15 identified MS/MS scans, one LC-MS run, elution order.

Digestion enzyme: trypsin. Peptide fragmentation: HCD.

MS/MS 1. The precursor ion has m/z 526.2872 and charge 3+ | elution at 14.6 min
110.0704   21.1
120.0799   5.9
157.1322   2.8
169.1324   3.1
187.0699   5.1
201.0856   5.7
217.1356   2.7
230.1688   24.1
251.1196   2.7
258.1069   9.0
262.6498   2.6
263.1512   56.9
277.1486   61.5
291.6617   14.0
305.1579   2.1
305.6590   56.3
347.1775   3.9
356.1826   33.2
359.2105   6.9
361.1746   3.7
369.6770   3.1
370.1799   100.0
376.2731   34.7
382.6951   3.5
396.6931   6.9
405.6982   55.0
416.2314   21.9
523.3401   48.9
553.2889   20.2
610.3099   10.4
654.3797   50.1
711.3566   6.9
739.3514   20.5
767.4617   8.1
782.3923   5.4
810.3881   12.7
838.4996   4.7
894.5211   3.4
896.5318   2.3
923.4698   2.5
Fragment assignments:
m/z 376.2731: y1 +K[TMT6plex]
m/z 523.3401: y2 +F
m/z 654.3797: y3 +M
m/z 767.4617: y4 +I
m/z 838.4996: y5 +A
m/z 359.2105: b1 +[TMT6plex]-E
m/z 416.2314: b2 +G
m/z 553.2889: b3 +H
m/z 277.1486: b3²⁺
m/z 610.3099: b4 +G
m/z 305.6590: b4²⁺
m/z 739.3514: b5 +E
m/z 370.1799: b5²⁺
m/z 810.3881: b6 +A
m/z 405.6982: b6²⁺
m/z 923.4698: b7 +I
m/z 361.1746: b5-H2O²⁺
m/z 396.6931: b6-H2O²⁺
m/z 711.3566: a5
m/z 782.3923: a6
m/z 187.0699: internal GE
m/z 201.0856: internal EA
m/z 258.1069: internal GEA
m/z 110.0704: Imm-H
m/z 120.0799: Imm-F
m/z 230.1688: tag ion
Likeliest peptide: [TMT6plex]-EGHGEAIMFK[TMT6plex]
Estimated confidence: secure
Modified residues: a TMT 6/10/11-plex tag on the N-terminus and a TMT 6/10/11-plex tag on K10 | Matched intensity: 82% | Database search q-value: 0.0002 | Residues whose order the peaks leave open: none

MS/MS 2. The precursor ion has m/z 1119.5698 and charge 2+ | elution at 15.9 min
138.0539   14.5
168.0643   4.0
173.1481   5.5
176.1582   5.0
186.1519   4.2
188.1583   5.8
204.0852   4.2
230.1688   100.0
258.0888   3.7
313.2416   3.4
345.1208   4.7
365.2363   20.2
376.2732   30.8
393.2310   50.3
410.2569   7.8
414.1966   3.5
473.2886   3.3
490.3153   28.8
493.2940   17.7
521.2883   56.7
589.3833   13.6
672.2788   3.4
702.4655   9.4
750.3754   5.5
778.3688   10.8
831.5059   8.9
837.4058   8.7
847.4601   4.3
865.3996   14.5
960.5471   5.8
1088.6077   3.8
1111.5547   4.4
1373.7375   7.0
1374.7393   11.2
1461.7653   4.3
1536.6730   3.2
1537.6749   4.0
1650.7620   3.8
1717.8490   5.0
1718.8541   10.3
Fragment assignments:
m/z 376.2732: y1 +K[TMT6plex]
m/z 490.3153: y2 +N
m/z 589.3833: y3 +V
m/z 702.4655: y4 +L
m/z 831.5059: y5 +E
m/z 960.5471: y6 +E
m/z 1088.6077: y7 +Q
m/z 1373.7375: y10 +PST
m/z 1717.8490: y13 +PC[Carbamidomethyl]S
m/z 393.2310: b1 +[TMT6plex]-Y
m/z 521.2883: b2 +Q
m/z 778.3688: b4 +PC[Carbamidomethyl]
m/z 865.3996: b5 +S
m/z 1536.6730: b11
m/z 473.2886: y2-NH3
m/z 365.2363: a1
m/z 493.2940: a2
m/z 750.3754: a4
m/z 837.4058: a5
m/z 258.0888: internal PC[Carbamidomethyl]
m/z 345.1208: internal PC[Carbamidomethyl]S
m/z 414.1966: internal PSTQ
m/z 672.2788: internal PSTQEE
m/z 230.1688: tag ion
m/z 1374.7393: y10 isotope
m/z 1537.6749: b11 isotope
Likeliest peptide: [TMT6plex]-YQPC[Carbamidomethyl]SPSTQEELVNK[TMT6plex]
Estimated confidence: secure
Modified residues: a TMT 6/10/11-plex tag on the N-terminus, carbamidomethylation on C4 and a TMT 6/10/11-plex tag on K15 | Matched intensity: 84% | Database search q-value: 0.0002 | Residues whose order the peaks leave open: P3-C4, P6-T8

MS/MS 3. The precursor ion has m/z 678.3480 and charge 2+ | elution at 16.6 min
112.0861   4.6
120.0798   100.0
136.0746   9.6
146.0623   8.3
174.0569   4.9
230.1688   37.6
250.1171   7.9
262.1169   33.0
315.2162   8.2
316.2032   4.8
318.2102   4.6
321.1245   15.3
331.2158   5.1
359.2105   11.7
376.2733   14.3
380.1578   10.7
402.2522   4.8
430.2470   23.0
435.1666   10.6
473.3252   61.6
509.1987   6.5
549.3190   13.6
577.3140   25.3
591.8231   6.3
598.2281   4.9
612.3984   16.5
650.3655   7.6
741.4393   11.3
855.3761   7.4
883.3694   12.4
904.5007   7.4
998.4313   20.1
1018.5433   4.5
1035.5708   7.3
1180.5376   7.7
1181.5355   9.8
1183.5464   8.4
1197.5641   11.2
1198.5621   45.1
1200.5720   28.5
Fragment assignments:
m/z 376.2733: y1 +K[TMT6plex]
m/z 473.3252: y2 +P
m/z 1035.5708: y6
m/z 591.8231: y7²⁺ +F
m/z 174.0569: b1 +[Acetyl]-M
m/z 321.1245: b2 +F
m/z 435.1666: b3 +N
m/z 598.2281: b4 +Y
m/z 883.3694: b6 +ER
m/z 612.3984: y3-NH3
m/z 741.4393: y4-NH3
m/z 904.5007: y5-NH3
m/z 1018.5433: y6-NH3
m/z 146.0623: a1
m/z 855.3761: a6
m/z 262.1169: internal FN
m/z 112.0861: Imm-R-NH3
m/z 120.0798: Imm-F
m/z 136.0746: Imm-Y
m/z 230.1688: tag ion
Likeliest peptide: [Acetyl]-MFNYERPK[TMT6plex]
Estimated confidence: secure
Modified residues: acetylation on the N-terminus and a TMT 6/10/11-plex tag on K8 | Matched intensity: 59% | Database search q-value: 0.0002 | Residues whose order the peaks leave open: E5-R6

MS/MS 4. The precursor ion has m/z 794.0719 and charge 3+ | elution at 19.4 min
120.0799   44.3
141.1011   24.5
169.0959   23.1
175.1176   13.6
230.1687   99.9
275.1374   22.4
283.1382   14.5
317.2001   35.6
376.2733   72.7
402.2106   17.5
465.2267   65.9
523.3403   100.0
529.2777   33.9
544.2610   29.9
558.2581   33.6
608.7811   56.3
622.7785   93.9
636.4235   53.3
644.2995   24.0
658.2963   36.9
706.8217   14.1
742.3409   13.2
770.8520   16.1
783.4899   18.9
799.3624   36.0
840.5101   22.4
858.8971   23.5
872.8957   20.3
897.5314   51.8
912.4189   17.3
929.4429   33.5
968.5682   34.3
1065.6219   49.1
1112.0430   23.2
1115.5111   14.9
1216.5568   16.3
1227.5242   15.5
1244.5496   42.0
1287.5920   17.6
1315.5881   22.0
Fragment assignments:
m/z 376.2733: y1 +K[TMT6plex]
m/z 523.3403: y2 +F
m/z 636.4235: y3 +L
m/z 783.4899: y4 +F
m/z 840.5101: y5 +G
m/z 897.5314: y6 +G
m/z 968.5682: y7 +A
m/z 1065.6219: y8 +P
m/z 317.2001: b1 +[TMT6plex]-S
m/z 529.2777: b3 +PD
m/z 929.4429: b6 +RED
m/z 465.2267: b6²⁺
m/z 1115.5111: b8 +GE
m/z 558.2581: b8²⁺
m/z 1244.5496: b9 +E
m/z 622.7785: b9²⁺
m/z 1315.5881: b10 +A
m/z 658.2963: b10²⁺
m/z 706.8217: b11²⁺ +P
m/z 742.3409: b12²⁺ +A
m/z 770.8520: b13²⁺ +G
m/z 799.3624: b14²⁺ +G
m/z 872.8957: b15²⁺ +F
m/z 912.4189: b6-NH3
m/z 1227.5242: b9-NH3
m/z 1216.5568: a9
m/z 1287.5920: a10
m/z 141.1011: internal AP-CO
m/z 169.0959: internal AP
m/z 283.1382: internal PAGG
m/z 120.0799: Imm-F
m/z 230.1687: tag ion
Likeliest peptide: [TMT6plex]-SPDREDGEEAPAGGFLFK[TMT6plex]
Estimated confidence: secure
Modified residues: a TMT 6/10/11-plex tag on the N-terminus and a TMT 6/10/11-plex tag on K18 | Matched intensity: 85% | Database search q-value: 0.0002 | Residues whose order the peaks leave open: P2-D3, R4-D6, G7-E8

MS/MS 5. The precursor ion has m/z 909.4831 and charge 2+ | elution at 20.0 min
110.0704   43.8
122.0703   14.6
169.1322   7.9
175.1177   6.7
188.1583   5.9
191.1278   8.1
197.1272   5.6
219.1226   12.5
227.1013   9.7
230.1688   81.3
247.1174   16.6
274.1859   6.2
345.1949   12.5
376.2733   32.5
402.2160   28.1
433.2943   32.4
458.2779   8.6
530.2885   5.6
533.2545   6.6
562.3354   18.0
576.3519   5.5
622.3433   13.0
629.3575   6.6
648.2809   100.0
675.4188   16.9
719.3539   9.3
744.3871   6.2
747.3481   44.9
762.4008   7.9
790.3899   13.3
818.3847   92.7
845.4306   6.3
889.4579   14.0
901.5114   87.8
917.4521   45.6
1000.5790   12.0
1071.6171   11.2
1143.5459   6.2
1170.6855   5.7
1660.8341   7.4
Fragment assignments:
m/z 376.2733: y1 +K[TMT6plex]
m/z 433.2943: y2 +G
m/z 562.3354: y3 +E
m/z 675.4188: y4 +I
m/z 901.5114: y6 +PE
m/z 1000.5790: y7 +V
m/z 1071.6171: y8 +A
m/z 1170.6855: y9 +V
m/z 402.2160: b2 +[TMT6plex]-GD
m/z 533.2545: b3 +M
m/z 648.2809: b4 +D
m/z 747.3481: b5 +V
m/z 818.3847: b6 +A
m/z 917.4521: b7 +V
m/z 1143.5459: b9 +PE
m/z 719.3539: a5
m/z 790.3899: a6
m/z 889.4579: a7
m/z 169.1322: internal VP-CO
m/z 197.1272: internal VP
m/z 227.1013: internal PE
m/z 230.1688: tag ion
Likeliest peptide: [TMT6plex]-GDMDVAVPEIEGK[TMT6plex]
Estimated confidence: secure
Modified residues: a TMT 6/10/11-plex tag on the N-terminus and a TMT 6/10/11-plex tag on K13 | Matched intensity: 78% | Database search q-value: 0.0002 | Residues whose order the peaks leave open: G1-D2, P8-E9

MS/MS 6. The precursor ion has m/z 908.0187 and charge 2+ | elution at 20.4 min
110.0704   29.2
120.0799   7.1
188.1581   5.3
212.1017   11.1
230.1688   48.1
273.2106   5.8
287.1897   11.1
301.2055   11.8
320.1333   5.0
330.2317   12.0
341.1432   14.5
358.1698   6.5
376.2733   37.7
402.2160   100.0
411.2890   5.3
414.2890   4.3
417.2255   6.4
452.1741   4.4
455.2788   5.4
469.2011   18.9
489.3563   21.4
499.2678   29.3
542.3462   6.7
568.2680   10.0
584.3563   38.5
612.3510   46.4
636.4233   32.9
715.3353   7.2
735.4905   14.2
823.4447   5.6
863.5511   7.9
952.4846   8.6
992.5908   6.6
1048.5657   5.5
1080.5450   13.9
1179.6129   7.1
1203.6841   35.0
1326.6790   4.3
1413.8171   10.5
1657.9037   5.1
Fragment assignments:
m/z 376.2733: y1 +K[TMT6plex]
m/z 489.3563: y2 +I
m/z 636.4233: y3 +F
m/z 735.4905: y4 +V
m/z 863.5511: y5 +Q
m/z 992.5908: y6 +E
m/z 1203.6841: y8 +PN
m/z 1413.8171: y10 +PI
m/z 287.1897: b1 +[TMT6plex]-G
m/z 402.2160: b2 +D
m/z 499.2678: b3 +P
m/z 612.3510: b4 +I
m/z 823.4447: b6 +PN
m/z 952.4846: b7 +E
m/z 1080.5450: b8 +Q
m/z 1179.6129: b9 +V
m/z 1326.6790: b10 +F
m/z 584.3563: a4
m/z 212.1017: internal PN
m/z 341.1432: internal PNE
m/z 469.2011: internal PNEQ
m/z 568.2680: internal PNEQV
m/z 715.3353: internal PNEQVF
m/z 120.0799: Imm-F
m/z 230.1688: tag ion
Likeliest peptide: [TMT6plex]-GDPIPNEQVFIK[TMT6plex]
Estimated confidence: secure
Modified residues: a TMT 6/10/11-plex tag on the N-terminus and a TMT 6/10/11-plex tag on K12 | Matched intensity: 82% | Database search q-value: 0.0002 | Residues whose order the peaks leave open: P5-N6

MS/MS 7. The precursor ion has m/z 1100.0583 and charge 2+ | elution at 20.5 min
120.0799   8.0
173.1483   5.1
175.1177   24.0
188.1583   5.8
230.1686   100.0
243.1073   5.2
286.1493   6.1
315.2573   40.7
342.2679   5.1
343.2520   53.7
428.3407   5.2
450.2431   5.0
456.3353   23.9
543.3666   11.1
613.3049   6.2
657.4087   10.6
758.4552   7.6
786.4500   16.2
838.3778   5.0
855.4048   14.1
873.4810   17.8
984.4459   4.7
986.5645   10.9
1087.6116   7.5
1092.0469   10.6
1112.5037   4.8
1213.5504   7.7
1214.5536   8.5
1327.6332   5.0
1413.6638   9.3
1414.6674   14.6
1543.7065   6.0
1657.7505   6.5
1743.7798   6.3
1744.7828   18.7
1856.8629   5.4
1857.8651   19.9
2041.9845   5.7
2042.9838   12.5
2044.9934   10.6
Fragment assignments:
m/z 175.1177: y1 +R
m/z 450.2431: y3 +FQ
m/z 613.3049: y4 +Y
m/z 855.4048: y6 +NQ
m/z 984.4459: y7 +E
m/z 1112.5037: y8 +Q
m/z 1213.5504: y9 +T
m/z 1413.6638: y11 +SL
m/z 1743.7798: y14 +SNE
m/z 1856.8629: y15 +L
m/z 343.2520: b1 +[TMT6plex]-I
m/z 456.3353: b2 +L
m/z 543.3666: b3 +S
m/z 657.4087: b4 +N
m/z 786.4500: b5 +E
m/z 873.4810: b6 +S
m/z 986.5645: b7 +L
m/z 1087.6116: b8 +T
m/z 286.1493: y2-NH3
m/z 838.3778: y6-NH3
m/z 315.2573: a1
m/z 428.3407: a2
m/z 758.4552: a5
m/z 243.1073: internal NQ
m/z 120.0799: Imm-F
m/z 230.1686: tag ion
m/z 1214.5536: y9 isotope
m/z 1414.6674: y11 isotope
Likeliest peptide: [TMT6plex]-ILSNESLTQENQYFQR
Estimated confidence: secure
Modified residues: a TMT 6/10/11-plex tag on the N-terminus | Matched intensity: 80% | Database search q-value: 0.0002 | Residues whose order the peaks leave open: N11-Q12, F14-Q15

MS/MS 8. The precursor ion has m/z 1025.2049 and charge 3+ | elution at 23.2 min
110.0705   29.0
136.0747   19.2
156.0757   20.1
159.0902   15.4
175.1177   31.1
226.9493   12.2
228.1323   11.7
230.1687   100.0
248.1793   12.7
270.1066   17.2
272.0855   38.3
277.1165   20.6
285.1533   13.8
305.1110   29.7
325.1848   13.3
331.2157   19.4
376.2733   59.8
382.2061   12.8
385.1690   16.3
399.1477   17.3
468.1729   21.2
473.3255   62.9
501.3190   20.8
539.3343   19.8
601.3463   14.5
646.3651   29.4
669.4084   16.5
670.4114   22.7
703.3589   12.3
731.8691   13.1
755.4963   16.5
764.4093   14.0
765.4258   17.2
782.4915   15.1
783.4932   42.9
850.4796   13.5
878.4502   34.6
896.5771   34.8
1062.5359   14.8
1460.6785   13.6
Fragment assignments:
m/z 376.2733: y1 +K[TMT6plex]
m/z 473.3255: y2 +P
m/z 850.4796: y5 +TFE
m/z 331.2157: b1 +[TMT6plex]-T
m/z 601.3463: b4 +NVG
m/z 764.4093: b5 +Y
m/z 878.4502: b6 +N
m/z 1062.5359: b8 +PS
m/z 1460.6785: b12
m/z 228.1323: internal GVA
m/z 270.1066: internal PGD
m/z 285.1533: internal VQG
m/z 325.1848: internal PVQ
m/z 382.2061: internal PVQG
m/z 399.1477: internal PGDE
m/z 136.0747: Imm-Y
m/z 230.1687: tag ion
Likeliest peptide: [TMT6plex]-TNVGYNPSPGDEVPVQGVAITFEPK[TMT6plex]
Estimated confidence: probable
Modified residues: a TMT 6/10/11-plex tag on the N-terminus and a TMT 6/10/11-plex tag on K25 | Matched intensity: 47% | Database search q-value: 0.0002 | Residues whose order the peaks leave open: N2-G4, P7-S8, P9-E12, V13-I20, T21-E23

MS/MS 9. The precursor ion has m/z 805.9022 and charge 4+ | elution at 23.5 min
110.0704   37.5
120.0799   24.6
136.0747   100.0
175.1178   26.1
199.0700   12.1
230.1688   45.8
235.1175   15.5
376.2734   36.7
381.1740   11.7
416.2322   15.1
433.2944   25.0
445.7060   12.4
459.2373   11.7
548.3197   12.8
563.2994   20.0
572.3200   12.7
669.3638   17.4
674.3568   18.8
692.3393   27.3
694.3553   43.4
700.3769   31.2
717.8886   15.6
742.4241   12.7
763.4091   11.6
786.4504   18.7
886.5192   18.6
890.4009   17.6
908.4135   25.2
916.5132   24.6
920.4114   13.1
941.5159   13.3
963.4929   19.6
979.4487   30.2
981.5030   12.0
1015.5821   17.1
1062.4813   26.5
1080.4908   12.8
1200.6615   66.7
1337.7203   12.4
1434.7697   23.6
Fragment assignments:
m/z 175.1178: y1 +R
m/z 916.5132: y9
m/z 1015.5821: y10 +V
m/z 572.3200: y11²⁺ +Q
m/z 1200.6615: y12 +G
m/z 1337.7203: y13 +H
m/z 669.3638: y13²⁺
m/z 1434.7697: y14 +P
m/z 717.8886: y14²⁺
m/z 416.2322: b2 +[TMT6plex]-AD
m/z 563.2994: b3 +F
m/z 692.3393: b4 +E
m/z 908.4135: b6 +DT
m/z 979.4487: b7 +A
m/z 1080.4908: b8 +T
m/z 890.4009: b6-H2O
m/z 1062.4813: b8-H2O
m/z 235.1175: internal PH
m/z 110.0704: Imm-H
m/z 120.0799: Imm-F
m/z 136.0747: Imm-Y
m/z 230.1688: tag ion
Likeliest peptide: [TMT6plex]-ADFEDTATYSAVATNPHGQVSTNAAVVVR
Estimated confidence: probable
Modified residues: a TMT 6/10/11-plex tag on the N-terminus | Matched intensity: 65% | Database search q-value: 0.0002 | Residues whose order the peaks leave open: A1-D2, D5-T6, Y9-N15, S21-V28

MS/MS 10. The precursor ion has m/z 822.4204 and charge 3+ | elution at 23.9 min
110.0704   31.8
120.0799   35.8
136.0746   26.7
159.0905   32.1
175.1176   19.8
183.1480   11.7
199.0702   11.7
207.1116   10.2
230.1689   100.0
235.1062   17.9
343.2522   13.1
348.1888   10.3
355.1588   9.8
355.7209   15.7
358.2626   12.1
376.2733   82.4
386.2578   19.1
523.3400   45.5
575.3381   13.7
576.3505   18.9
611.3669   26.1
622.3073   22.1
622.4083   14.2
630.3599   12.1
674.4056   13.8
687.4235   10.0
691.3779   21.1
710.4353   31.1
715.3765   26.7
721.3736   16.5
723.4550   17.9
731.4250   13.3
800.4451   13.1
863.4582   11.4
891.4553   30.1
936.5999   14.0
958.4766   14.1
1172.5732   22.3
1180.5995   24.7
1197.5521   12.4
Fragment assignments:
m/z 175.1176: y1 +R
m/z 1180.5995: y11
m/z 343.2522: b1 +[TMT6plex]-I
m/z 715.3765: b5
m/z 958.4766: b7 +WG
m/z 1172.5732: b9 +VD
m/z 110.0704: Imm-H
m/z 159.0905: Imm-W
m/z 230.1689: tag ion
Likeliest peptide: [TMT6plex]-IDGAEWGVDLPSVEAQLGSHR
Estimated confidence: probable
Modified residues: a TMT 6/10/11-plex tag on the N-terminus | Matched intensity: 31% | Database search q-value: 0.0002 | Residues whose order the peaks leave open: D2-E5, W6-G7, V8-D9, P11-H20

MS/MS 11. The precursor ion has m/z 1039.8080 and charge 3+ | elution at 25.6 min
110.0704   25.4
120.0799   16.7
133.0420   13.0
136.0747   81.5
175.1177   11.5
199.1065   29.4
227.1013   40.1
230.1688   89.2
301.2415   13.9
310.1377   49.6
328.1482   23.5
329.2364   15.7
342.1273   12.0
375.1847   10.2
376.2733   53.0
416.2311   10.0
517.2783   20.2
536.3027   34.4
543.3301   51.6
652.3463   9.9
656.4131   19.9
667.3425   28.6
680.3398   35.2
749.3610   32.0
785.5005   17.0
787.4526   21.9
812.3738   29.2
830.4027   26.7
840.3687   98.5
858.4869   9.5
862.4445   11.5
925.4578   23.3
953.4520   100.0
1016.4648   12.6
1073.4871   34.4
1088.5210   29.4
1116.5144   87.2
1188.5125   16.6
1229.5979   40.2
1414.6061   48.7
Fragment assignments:
m/z 376.2733: y1 +K[TMT6plex]
m/z 536.3027: y2 +C[Carbamidomethyl]
m/z 667.3425: y3 +M
m/z 830.4027: y4 +Y
m/z 1016.4648: y6 +GE
m/z 1073.4871: y7 +G
m/z 1188.5125: y8 +D
m/z 1414.6061: y10 +PE
m/z 416.2311: b2 +[TMT6plex]-GE
m/z 517.2783: b3 +T
m/z 680.3398: b4 +Y
m/z 840.3687: b5 +C[Carbamidomethyl]
m/z 953.4520: b6 +L
m/z 1116.5144: b7 +Y
m/z 1229.5979: b8 +L
m/z 652.3463: a4
m/z 812.3738: a5
m/z 925.4578: a6
m/z 1088.5210: a7
m/z 199.1065: internal PE-CO
m/z 227.1013: internal PE
m/z 310.1377: internal PET-H2O
m/z 328.1482: internal PET
m/z 342.1273: internal PED
m/z 120.0799: Imm-F
m/z 133.0420: Imm-C(cam)
m/z 136.0747: Imm-Y
m/z 230.1688: tag ion
Likeliest peptide: [TMT6plex]-GETYC[Carbamidomethyl]LYLPETFPEDGGEYMC[Carbamidomethyl]K[TMT6plex]
Estimated confidence: secure
Modified residues: a TMT 6/10/11-plex tag on the N-terminus, carbamidomethylation on C5, carbamidomethylation on C21 and a TMT 6/10/11-plex tag on K22 | Matched intensity: 82% | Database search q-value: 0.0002 | Residues whose order the peaks leave open: G1-E2, P9-F12, P13-E14, G17-E18

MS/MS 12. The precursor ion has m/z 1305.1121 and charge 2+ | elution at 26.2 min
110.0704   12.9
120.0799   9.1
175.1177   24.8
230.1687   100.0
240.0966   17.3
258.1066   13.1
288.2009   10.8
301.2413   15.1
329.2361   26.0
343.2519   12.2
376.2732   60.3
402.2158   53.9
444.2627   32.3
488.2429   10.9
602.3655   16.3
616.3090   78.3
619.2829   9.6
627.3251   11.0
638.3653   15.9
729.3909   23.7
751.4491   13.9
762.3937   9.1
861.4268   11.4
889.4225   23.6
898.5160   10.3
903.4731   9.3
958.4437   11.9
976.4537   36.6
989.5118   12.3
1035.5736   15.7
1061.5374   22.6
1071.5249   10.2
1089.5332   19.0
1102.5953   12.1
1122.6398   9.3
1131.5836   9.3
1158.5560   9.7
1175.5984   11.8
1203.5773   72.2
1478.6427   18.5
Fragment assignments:
m/z 175.1177: y1 +R
m/z 488.2429: y4 +PSE
m/z 619.2829: y5 +M
m/z 1478.6427: y12
m/z 402.2158: b2 +[TMT6plex]-GD
m/z 627.3251: b4 +PQ
m/z 903.4731: b6 +YL
m/z 1131.5836: b8 +LD
m/z 230.1687: tag ion
Likeliest peptide: [TMT6plex]-GDPQYLLDSNTWIEEMPSER
Estimated confidence: probable
Modified residues: a TMT 6/10/11-plex tag on the N-terminus | Matched intensity: 27% | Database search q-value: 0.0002 | Residues whose order the peaks leave open: G1-D2, P3-Q4, Y5-L6, L7-D8, S9-E15, P17-E19

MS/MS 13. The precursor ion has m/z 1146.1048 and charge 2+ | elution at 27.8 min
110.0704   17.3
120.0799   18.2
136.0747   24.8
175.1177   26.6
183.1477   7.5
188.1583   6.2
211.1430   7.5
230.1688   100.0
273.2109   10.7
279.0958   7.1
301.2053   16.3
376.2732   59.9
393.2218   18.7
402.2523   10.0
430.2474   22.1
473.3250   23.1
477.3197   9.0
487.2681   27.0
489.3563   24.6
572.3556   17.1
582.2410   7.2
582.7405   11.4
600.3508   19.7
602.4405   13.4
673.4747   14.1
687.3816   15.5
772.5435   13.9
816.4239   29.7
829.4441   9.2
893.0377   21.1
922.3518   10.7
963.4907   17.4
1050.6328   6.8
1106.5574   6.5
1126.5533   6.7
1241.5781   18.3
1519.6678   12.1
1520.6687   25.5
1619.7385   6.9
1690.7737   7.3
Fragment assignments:
m/z 376.2732: y1 +K[TMT6plex]
m/z 489.3563: y2 +I
m/z 602.4405: y3 +L
m/z 673.4747: y4 +A
m/z 772.5435: y5 +V
m/z 1050.6328: y7 +YD
m/z 301.2053: b1 +[TMT6plex]-A
m/z 430.2474: b2 +E
m/z 487.2681: b3 +G
m/z 600.3508: b4 +I
m/z 687.3816: b5 +S
m/z 816.4239: b6 +E
m/z 963.4907: b7 +F
m/z 1126.5533: b8 +Y
m/z 1241.5781: b9 +D
m/z 1519.6678: b11 +YD
m/z 273.2109: a1
m/z 402.2523: a2
m/z 572.3556: a4
m/z 279.0958: internal YD
m/z 120.0799: Imm-F
m/z 136.0747: Imm-Y
m/z 230.1688: tag ion
Likeliest peptide: [TMT6plex]-AEGISEFYDYDVALIK[TMT6plex]
Estimated confidence: secure
Modified residues: a TMT 6/10/11-plex tag on the N-terminus and a TMT 6/10/11-plex tag on K16 | Matched intensity: 70% | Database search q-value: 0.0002 | Residues whose order the peaks leave open: Y10-D11

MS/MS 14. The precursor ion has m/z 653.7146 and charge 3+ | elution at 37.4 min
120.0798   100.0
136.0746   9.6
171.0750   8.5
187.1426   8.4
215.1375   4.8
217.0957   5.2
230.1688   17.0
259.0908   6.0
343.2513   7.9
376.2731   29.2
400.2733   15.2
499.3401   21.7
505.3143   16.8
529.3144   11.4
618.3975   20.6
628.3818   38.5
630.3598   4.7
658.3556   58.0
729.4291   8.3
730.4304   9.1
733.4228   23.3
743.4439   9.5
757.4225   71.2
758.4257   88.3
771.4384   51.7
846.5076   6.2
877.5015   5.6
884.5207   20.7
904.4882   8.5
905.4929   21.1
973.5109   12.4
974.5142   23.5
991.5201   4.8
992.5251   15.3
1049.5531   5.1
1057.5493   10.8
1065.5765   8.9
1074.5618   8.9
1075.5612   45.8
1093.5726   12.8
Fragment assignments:
m/z 376.2731: y1 +K[TMT6plex]
m/z 505.3143: y2 +E
m/z 618.3975: y3 +L
m/z 733.4228: y4 +D
m/z 846.5076: y5 +L
m/z 400.2733: b2 +[TMT6plex]-AV
m/z 529.3144: b3 +E
m/z 658.3556: b4 +E
m/z 771.4384: b5 +L
m/z 884.5207: b6 +L
m/z 630.3598: a4
m/z 743.4439: a5
m/z 230.1688: tag ion
Likeliest peptide: [TMT6plex]-AVEELLQTLDLEK[TMT6plex]
Estimated confidence: secure
Modified residues: a TMT 6/10/11-plex tag on the N-terminus and a TMT 6/10/11-plex tag on K13 | Matched intensity: 33% | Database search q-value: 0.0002 | Residues whose order the peaks leave open: A1-V2, Q7-T8

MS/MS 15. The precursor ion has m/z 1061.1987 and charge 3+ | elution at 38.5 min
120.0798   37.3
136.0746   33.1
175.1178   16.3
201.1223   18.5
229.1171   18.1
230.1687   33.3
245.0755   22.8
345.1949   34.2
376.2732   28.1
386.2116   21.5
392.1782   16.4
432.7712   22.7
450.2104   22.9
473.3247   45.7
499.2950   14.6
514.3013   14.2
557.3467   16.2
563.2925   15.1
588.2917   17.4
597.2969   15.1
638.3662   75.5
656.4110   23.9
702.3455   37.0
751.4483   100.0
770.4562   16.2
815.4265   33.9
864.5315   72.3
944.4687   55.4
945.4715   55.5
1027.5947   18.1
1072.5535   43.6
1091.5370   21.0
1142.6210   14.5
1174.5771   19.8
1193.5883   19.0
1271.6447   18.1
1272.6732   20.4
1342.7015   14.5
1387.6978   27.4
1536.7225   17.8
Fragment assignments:
m/z 175.1178: y1 +R
m/z 450.2104: y4 +GAM[Oxidation]
m/z 563.2925: y5 +L
m/z 345.1949: b1 +[TMT6plex]-D
m/z 638.3662: b4 +PPV
m/z 751.4483: b5 +I
m/z 864.5315: b6 +L
m/z 1027.5947: b7 +Y
m/z 1142.6210: b8 +D
m/z 1342.7015: b10 +EA
m/z 386.2116: y4-CH4SO
m/z 499.2950: y5-CH4SO
m/z 1072.5535: y10-CH4SO
m/z 1272.6732: y12-CH4SO
m/z 1387.6978: y13-CH4SO
m/z 392.1782: internal LYD
m/z 136.0746: Imm-Y
m/z 230.1687: tag ion
Likeliest peptide: [TMT6plex]-DPPVILYDEATSSLDSITEETILGAM[Oxidation]R
Estimated confidence: probable
Modified residues: a TMT 6/10/11-plex tag on the N-terminus and oxidation on M26 | Matched intensity: 51% | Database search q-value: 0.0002 | Residues whose order the peaks leave open: P2-V4, E9-A10, T11-I22, G24-M26